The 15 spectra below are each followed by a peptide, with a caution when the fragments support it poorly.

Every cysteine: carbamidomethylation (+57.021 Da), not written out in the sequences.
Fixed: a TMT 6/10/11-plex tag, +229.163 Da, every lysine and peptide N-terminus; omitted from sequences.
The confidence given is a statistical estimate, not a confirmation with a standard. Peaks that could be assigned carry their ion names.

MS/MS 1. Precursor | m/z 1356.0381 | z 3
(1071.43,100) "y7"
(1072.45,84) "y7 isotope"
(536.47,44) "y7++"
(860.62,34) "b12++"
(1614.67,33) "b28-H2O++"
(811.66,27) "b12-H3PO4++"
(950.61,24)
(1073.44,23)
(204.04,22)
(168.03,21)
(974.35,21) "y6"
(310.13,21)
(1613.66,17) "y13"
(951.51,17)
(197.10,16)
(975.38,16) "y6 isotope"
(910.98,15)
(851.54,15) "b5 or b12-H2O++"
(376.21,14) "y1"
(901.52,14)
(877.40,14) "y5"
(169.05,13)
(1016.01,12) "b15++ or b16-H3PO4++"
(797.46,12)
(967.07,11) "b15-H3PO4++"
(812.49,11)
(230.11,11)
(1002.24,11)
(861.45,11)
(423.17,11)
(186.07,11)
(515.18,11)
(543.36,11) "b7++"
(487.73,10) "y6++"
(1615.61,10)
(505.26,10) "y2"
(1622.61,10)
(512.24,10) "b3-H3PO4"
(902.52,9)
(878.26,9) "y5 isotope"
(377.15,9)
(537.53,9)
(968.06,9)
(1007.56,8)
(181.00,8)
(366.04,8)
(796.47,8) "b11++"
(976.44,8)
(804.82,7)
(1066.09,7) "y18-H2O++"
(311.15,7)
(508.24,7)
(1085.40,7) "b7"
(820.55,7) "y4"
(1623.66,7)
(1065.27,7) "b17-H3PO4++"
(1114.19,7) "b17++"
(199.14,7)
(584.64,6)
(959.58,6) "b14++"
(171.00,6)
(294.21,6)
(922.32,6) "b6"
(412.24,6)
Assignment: RGS(ph)LQAYTFEEQPTLPVLLPTSSGLPPGWEEK (98%)
Calculated mass: 4065.0906 Da | Error: +0.5 ppm | Backbone bonds with an ion: 13 of 31 | Protein: E3 ubiquitin-protein ligase NEDD4 (NEDD4, P46934) | Location: 745-776 | Organism: Homo sapiens | Residues the ladder does not order: R1-A6, T8-E11, P13-T14, L15-V17, P20-L25, W29-E30

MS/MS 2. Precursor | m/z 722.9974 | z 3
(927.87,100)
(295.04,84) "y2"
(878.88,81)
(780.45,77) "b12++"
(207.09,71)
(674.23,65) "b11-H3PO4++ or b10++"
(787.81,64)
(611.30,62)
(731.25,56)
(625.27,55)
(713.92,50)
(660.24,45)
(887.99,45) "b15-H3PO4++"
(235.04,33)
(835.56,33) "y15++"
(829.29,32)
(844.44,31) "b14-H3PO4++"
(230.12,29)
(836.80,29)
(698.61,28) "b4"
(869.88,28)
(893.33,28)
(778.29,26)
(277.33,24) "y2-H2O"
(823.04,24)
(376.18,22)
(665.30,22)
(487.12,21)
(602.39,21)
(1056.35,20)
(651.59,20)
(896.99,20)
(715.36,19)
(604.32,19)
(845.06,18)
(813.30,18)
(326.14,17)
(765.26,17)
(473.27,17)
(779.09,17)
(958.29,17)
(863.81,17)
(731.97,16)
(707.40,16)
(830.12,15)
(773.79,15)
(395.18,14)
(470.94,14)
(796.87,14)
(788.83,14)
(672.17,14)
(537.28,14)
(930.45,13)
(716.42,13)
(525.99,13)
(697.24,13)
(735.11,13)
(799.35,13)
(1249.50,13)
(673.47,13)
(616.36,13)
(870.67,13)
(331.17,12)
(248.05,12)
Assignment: TS(ph)SLDNEGPHPDLLSFE (55%) / TSS(ph)LDNEGPHPDLLSFE (45%)
Same sequence; the site is what is uncertain.
Protein: Uncharacterized protein C1orf226 (C1orf226, A1L170) | Location: 256-272 | Organism: Homo sapiens

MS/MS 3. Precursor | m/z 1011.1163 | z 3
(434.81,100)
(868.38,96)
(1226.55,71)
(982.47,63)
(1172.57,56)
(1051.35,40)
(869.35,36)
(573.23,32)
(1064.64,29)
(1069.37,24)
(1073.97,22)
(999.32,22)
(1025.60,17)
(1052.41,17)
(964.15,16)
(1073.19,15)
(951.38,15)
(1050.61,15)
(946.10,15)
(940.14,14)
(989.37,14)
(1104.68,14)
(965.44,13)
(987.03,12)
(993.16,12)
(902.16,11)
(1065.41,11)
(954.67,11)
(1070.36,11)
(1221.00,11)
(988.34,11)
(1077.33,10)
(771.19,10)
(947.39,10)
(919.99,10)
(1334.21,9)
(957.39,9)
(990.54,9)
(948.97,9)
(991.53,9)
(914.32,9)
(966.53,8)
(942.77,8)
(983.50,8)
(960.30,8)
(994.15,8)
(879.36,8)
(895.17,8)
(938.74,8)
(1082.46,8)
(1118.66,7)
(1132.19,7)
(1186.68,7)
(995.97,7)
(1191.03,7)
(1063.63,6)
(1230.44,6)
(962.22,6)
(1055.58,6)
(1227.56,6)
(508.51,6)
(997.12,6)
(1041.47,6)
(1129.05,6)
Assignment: unassigned

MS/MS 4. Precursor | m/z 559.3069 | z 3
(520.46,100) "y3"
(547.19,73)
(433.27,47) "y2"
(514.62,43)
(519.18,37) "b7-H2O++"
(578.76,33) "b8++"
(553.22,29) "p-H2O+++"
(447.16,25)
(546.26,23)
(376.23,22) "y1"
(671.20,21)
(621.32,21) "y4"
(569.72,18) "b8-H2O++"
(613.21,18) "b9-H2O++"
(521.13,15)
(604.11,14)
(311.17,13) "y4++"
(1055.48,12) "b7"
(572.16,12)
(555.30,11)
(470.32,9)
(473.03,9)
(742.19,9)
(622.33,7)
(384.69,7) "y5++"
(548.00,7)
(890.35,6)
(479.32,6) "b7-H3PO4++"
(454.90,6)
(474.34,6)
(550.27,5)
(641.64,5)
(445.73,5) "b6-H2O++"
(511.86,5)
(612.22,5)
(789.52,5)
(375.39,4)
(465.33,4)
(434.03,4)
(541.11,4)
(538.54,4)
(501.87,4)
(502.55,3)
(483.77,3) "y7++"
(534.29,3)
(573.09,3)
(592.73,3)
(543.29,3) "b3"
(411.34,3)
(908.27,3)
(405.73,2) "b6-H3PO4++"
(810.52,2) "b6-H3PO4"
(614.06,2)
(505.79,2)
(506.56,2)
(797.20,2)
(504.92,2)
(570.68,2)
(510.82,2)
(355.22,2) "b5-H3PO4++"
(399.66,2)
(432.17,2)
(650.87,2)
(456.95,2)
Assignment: SLLS(ph)PTFTSGK (98%)
Calculated mass: 1674.8999 Da | Error: -0.6 ppm | Backbone bonds with an ion: 7 of 10 | Residues the ladder does not order: S1-L3, P5-T6

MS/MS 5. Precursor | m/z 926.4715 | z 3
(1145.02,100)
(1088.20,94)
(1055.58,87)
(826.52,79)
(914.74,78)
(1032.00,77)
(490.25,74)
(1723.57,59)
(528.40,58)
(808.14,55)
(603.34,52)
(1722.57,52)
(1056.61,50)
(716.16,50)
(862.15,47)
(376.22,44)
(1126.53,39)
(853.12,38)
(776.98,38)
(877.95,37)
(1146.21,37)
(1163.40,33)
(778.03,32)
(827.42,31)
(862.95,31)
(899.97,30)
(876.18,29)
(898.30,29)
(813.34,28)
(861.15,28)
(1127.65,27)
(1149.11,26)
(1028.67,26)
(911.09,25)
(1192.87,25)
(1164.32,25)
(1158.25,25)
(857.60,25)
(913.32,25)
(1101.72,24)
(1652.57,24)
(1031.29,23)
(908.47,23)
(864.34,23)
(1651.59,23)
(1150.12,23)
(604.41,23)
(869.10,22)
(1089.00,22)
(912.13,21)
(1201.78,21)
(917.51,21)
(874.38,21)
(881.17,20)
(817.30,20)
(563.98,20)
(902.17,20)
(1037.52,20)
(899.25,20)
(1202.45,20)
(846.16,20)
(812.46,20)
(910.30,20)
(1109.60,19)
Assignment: no peptide assigned

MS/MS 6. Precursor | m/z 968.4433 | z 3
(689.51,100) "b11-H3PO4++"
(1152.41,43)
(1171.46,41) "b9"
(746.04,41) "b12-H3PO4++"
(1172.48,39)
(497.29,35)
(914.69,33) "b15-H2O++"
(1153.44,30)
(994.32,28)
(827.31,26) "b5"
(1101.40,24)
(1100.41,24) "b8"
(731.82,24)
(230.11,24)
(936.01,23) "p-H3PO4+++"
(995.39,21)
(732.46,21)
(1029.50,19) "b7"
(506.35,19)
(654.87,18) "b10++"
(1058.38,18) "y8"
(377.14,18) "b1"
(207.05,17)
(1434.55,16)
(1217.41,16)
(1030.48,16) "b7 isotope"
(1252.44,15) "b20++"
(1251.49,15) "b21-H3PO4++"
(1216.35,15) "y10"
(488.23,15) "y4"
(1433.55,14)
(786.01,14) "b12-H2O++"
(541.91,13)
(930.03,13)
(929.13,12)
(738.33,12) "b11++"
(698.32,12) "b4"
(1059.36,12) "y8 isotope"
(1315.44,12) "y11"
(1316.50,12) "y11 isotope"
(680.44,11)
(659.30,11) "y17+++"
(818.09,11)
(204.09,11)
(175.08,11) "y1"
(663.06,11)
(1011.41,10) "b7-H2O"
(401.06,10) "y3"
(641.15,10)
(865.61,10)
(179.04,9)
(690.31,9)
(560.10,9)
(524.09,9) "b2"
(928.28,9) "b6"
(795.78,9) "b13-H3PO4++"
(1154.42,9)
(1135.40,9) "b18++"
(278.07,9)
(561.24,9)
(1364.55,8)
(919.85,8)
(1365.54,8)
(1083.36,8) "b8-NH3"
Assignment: FFSSETTAAHS(ph)LVGTPYYM(ox)SPER (98%)
Calculated mass: 2902.3088 Da | Error: -0.2 ppm | Backbone bonds with an ion: 17 of 22 | Protein: Serine/threonine-protein kinase Nek6 (NEK6, Q9HC98) | Location: 196-218 | Organism: Homo sapiens | Residues the ladder does not order: G14-T15, P16-Y18, P21-E22

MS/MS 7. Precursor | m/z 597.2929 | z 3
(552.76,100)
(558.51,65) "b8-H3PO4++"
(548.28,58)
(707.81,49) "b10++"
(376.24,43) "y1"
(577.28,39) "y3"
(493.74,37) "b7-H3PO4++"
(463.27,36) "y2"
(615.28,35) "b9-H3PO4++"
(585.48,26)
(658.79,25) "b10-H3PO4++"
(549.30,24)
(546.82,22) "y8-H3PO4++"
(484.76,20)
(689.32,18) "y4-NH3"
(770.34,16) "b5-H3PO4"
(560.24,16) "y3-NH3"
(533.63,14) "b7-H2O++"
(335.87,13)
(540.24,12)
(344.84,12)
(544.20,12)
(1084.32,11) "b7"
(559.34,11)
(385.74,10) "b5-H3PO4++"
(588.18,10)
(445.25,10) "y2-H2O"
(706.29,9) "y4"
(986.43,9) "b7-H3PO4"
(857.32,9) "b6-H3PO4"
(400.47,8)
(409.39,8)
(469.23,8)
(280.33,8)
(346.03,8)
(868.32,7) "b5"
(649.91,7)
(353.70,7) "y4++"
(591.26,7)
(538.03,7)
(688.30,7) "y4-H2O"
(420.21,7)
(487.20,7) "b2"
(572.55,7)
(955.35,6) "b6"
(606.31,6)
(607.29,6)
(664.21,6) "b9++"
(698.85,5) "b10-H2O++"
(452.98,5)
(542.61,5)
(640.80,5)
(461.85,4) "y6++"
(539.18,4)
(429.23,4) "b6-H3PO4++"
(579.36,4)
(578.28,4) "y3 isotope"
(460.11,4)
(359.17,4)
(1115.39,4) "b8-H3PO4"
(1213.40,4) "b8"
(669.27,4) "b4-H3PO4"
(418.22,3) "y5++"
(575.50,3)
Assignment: EQLS(ph)TSEENSK (95%) / EQLST(ph)SEENSK (5%)
Same sequence; the site is what is uncertain.
Calculated mass: 1788.8548 Da | Error: +1.1 ppm | Backbone bonds with an ion: 7 of 10 | Residues the ladder does not order: E1-Q2, L3-T5

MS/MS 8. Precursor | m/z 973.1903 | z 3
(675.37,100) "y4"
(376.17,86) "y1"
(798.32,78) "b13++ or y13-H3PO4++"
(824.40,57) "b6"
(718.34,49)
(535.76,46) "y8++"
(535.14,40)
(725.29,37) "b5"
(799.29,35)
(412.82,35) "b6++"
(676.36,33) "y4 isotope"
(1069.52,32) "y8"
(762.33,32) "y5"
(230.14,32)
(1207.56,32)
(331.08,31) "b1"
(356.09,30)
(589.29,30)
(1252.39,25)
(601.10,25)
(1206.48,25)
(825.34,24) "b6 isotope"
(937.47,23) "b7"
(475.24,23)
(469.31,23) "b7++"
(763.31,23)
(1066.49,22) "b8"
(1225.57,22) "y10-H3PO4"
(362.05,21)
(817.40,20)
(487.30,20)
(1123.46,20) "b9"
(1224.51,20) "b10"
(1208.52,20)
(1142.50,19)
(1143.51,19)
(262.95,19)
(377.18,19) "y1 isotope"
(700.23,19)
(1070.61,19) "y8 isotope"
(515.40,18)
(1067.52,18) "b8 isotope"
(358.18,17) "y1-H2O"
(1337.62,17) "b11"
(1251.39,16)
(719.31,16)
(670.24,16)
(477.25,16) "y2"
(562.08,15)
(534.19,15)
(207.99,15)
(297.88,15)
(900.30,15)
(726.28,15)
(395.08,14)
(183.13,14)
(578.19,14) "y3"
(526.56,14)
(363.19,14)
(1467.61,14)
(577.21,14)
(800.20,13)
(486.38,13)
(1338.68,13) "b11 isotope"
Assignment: TPSPLVLEGTIEQSS(ph)PPLSPTTK (75%) / TPSPLVLEGTIEQS(ph)SPPLSPTTK (20%)
Same sequence; the site is what is uncertain.
Protein: Lymphocyte-specific protein 1 (LSP1, P33241) | Location: 175-197 | Organism: Homo sapiens

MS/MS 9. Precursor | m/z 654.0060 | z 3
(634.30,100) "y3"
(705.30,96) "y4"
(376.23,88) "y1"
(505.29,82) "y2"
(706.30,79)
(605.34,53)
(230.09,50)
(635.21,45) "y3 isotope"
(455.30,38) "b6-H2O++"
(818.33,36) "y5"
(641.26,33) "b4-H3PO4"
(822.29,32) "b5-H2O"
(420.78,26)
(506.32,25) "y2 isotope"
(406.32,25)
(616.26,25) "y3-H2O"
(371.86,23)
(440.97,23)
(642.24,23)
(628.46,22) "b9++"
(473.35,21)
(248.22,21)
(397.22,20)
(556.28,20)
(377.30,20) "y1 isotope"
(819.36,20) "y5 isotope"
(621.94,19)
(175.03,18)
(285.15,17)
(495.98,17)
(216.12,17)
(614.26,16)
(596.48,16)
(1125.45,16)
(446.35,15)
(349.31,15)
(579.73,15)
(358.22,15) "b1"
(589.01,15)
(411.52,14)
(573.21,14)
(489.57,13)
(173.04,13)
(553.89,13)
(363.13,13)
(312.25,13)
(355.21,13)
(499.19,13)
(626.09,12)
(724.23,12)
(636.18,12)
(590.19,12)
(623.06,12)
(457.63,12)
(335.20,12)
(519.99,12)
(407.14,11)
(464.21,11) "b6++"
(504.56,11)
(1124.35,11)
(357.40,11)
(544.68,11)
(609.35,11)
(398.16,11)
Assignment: QTS(ph)LTSSQLAEEK (60%) / QT(ph)SLTSSQLAEEK (40%)
Same sequence; the site is what is uncertain.
Protein: Angiomotin-like protein 1 (AMOTL1, Q8IY63) | Location: 807-819 | Organism: Homo sapiens

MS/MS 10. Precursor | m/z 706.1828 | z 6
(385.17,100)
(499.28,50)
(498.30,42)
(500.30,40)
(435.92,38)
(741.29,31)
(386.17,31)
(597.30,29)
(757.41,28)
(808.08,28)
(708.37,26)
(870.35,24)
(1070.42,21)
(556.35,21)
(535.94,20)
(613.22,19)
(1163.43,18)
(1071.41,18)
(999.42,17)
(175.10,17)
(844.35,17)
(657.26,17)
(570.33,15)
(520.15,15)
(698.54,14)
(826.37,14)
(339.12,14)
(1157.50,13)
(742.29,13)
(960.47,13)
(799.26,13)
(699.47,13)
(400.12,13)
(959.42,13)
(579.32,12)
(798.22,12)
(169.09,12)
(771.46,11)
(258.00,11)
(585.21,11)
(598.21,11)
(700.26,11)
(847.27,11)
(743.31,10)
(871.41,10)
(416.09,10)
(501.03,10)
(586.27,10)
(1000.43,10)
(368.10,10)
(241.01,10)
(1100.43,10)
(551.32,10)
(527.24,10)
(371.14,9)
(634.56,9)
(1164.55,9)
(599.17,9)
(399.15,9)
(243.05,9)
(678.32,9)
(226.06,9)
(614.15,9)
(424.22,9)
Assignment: no confident match

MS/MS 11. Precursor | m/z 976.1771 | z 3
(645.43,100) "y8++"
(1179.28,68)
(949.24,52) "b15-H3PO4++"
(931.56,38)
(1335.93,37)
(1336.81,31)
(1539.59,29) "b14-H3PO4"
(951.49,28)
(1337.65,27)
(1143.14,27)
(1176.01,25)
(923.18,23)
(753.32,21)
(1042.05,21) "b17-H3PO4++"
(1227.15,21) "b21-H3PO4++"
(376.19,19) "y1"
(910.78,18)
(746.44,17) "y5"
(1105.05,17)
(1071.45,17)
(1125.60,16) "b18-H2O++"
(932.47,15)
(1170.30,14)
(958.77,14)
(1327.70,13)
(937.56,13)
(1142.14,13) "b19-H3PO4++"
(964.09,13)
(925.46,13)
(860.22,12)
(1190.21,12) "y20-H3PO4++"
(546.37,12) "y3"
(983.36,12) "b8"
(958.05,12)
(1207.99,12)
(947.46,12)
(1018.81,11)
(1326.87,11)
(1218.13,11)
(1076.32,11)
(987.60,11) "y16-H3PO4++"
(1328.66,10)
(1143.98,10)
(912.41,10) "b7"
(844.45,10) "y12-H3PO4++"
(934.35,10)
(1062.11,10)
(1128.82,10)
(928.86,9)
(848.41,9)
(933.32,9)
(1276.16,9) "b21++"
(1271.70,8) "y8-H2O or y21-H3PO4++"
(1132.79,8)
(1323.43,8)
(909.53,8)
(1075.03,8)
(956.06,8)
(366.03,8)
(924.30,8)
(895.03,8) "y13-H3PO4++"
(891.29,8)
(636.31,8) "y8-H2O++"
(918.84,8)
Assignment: GYGYGQGAGTLS(ph)TDKGESLGIK (75%) / GYGYGQGAGT(ph)LSTDKGESLGIK (15%) / GYGYGQGAGTLST(ph)DKGESLGIK (10%)
Same sequence; the site is what is uncertain.
Protein: Cysteine and glycine-rich protein 1 (CSRP1, P21291) | Location: 70-91 | Organism: Homo sapiens

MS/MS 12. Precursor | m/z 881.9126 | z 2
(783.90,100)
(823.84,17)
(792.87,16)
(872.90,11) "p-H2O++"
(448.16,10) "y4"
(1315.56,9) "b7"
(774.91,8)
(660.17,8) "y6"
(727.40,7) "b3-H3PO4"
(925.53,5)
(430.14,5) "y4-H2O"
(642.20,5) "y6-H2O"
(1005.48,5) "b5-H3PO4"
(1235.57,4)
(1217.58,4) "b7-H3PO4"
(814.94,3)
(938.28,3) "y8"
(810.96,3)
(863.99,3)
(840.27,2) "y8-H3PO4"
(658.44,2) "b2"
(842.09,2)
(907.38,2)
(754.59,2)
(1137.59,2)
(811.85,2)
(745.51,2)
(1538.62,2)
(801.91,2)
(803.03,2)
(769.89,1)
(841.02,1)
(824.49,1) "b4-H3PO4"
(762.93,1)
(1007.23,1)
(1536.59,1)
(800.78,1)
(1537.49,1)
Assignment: AKS(ph)PT(ph)PDGSER (90%) / AKS(ph)PTPDGS(ph)ER (10%)
Same sequence; the site is what is uncertain.
Calculated mass: 1761.8105 Da | Error: +0.1 ppm | Backbone bonds with an ion: 4 of 10 | Protein: YTH domain-containing protein 1 (YTHDC1, Q96MU7) | Location: 144-154 | Organism: Homo sapiens | Residues the ladder does not order: A1-K2, P4-T5, P6-D7, G8-R11

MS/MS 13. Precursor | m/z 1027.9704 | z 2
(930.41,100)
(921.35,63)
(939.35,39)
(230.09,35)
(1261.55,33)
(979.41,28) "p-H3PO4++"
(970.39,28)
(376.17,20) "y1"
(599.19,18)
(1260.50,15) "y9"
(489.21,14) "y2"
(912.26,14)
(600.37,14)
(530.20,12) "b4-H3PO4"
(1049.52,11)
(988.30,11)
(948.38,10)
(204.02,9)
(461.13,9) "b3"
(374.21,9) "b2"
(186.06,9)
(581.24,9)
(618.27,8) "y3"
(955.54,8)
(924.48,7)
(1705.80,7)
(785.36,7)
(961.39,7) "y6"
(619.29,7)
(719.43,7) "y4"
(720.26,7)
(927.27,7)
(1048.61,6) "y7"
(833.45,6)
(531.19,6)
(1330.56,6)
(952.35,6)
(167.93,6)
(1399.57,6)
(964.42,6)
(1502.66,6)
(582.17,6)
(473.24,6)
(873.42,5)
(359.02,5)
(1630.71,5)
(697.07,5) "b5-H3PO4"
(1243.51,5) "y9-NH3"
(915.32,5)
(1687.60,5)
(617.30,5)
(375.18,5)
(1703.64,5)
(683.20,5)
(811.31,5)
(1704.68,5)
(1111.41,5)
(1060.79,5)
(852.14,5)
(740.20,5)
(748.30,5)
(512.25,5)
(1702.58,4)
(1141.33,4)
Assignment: SGSS(ph)S(ph)PDSEITELK (70%) / SGSSS(ph)PDS(ph)EITELK (15%) / SGSS(ph)SPDS(ph)EITELK (5%)
Same sequence; the site is what is uncertain.
Protein: CTP synthase 1 (CTPS1, P17812) | Location: 571-584 | Organism: Homo sapiens

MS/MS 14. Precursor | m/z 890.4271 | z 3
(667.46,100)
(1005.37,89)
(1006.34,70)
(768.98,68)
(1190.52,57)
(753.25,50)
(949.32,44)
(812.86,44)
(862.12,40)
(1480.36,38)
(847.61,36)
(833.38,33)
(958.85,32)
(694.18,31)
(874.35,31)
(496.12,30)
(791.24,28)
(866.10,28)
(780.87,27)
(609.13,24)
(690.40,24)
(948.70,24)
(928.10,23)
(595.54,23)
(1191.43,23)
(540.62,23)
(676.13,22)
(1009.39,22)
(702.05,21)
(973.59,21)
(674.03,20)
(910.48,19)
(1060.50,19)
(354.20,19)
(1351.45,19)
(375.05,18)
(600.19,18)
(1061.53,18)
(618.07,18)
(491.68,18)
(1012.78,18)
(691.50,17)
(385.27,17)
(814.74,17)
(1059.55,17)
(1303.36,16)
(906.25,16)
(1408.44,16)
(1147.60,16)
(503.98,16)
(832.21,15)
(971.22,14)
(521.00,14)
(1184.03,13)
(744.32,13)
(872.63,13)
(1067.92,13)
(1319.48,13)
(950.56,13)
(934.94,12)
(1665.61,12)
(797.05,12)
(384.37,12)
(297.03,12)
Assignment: none found

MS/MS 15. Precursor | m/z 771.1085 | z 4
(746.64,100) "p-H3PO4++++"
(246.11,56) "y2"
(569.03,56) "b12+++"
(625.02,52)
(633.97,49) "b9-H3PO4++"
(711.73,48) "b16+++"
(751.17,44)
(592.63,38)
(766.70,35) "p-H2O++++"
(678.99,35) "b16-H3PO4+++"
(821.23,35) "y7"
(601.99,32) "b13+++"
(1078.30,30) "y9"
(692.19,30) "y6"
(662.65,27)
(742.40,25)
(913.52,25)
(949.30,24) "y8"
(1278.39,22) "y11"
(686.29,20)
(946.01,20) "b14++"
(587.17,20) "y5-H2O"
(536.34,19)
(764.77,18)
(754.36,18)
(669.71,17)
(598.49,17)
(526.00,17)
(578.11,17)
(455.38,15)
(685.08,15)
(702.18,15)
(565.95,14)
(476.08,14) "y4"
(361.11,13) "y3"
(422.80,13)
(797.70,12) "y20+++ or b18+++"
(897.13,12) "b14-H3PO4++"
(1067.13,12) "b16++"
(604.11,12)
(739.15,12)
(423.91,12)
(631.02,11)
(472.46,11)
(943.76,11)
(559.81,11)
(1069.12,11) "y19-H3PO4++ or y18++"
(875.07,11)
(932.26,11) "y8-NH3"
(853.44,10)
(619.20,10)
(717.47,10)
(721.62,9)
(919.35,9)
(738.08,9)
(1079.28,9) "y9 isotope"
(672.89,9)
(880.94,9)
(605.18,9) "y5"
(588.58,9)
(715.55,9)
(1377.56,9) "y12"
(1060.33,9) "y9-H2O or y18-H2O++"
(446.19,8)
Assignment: TVCTRPPRS(ph)PNEVSLEQESEDDAR (85%) / T(ph)VCTRPPRSPNEVSLEQESEDDAR (10%)
Same sequence; the site is what is uncertain.
Calculated mass: 3080.4073 Da | Error: -0.8 ppm | Backbone bonds with an ion: 11 of 23 | Protein: FERM, ARHGEF and pleckstrin domain-containing protein 2 (FARP2, O94887) | Location: 868-891 | Organism: Homo sapiens | Residues the ladder does not order: T1-E12, A23-R24

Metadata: The material is from Homo sapiens. Instrument | Orbitrap Fusion. Fragment m/z values are accurate only to about 0.5.